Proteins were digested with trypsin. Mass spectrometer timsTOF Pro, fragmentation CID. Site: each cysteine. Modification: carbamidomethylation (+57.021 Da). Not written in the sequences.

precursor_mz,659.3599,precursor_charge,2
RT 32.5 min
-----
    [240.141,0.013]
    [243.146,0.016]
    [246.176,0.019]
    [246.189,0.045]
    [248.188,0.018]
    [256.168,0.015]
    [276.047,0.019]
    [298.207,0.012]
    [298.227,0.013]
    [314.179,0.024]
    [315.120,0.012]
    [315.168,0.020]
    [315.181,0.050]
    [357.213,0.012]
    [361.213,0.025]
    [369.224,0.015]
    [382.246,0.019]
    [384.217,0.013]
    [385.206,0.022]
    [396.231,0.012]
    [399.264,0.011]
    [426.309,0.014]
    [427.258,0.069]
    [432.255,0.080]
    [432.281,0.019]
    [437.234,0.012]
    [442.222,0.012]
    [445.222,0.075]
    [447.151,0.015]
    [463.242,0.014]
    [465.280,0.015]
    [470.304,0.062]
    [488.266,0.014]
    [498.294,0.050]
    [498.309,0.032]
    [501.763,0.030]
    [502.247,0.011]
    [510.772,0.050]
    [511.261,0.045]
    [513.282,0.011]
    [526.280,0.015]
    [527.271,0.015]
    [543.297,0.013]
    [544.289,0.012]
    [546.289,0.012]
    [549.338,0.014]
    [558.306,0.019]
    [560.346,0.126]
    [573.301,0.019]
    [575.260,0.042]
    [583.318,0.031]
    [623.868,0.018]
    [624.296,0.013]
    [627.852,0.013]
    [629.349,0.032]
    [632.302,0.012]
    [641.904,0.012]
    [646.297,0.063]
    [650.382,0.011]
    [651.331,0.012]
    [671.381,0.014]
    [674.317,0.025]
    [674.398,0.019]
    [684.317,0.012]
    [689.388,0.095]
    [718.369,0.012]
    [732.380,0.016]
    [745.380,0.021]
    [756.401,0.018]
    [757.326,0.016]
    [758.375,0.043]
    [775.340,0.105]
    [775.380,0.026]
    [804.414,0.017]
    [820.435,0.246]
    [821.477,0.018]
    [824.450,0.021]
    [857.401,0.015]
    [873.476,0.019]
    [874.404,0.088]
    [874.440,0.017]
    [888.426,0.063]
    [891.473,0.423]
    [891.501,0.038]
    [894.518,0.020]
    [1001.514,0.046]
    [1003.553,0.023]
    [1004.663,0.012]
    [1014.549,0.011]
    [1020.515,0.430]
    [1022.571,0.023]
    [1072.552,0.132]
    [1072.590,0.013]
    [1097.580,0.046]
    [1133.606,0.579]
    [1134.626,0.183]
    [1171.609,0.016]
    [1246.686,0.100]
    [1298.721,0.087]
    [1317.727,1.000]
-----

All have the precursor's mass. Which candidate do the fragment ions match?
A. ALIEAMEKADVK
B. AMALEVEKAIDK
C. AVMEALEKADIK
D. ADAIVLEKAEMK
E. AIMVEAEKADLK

Selected: A, ALIEAMEKADVK. The b and y ion matches total 14 for A, 2 for B, 2 for C, 2 for D and 4 for E.

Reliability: 99%
Peak assignments: 298.207 [b3], 315.168 [internal-KAD], 361.213 [y3], 399.264 [a4], 427.258 [b4], 432.255 [y4], 437.234 [y8-H2O^2+], 470.304 [a5], 498.294 [b5], 501.763 [y9-H2O^2+], 502.247 [y9-NH3^2+], 558.306 [y10-H2O^2+], 560.346 [y5], 629.349 [b6], 671.381 [y6-H2O], 689.388 [y6], 758.375 [b7], 820.435 [y7], 873.476 [y8-H2O], 874.440 [y8-NH3], 891.473 [y8], 1020.515 [y9], 1072.552 [b10], 1133.606 [y10], 1171.609 [b11], 1246.686 [y11], 1317.727 [p]